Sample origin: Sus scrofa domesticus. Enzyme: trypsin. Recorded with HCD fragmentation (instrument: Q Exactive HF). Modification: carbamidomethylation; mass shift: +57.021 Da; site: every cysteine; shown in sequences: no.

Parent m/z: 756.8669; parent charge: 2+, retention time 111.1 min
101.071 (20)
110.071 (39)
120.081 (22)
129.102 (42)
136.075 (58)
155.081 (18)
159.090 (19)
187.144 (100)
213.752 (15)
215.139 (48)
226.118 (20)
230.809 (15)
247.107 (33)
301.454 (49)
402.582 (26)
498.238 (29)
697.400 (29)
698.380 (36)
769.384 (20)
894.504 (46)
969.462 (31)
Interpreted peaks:
y4 498.238
y7 769.384
y9 969.462
b2 215.139
y1-H2O 129.102
a2 187.144
Imm-Y 136.075
Peptide call: TLEEAAEASLGYMK
Confidence: probable
Formula: C65H105N15O24S | Theoretical neutral mass: 1511.7178 Da | Precursor error: +1.0 ppm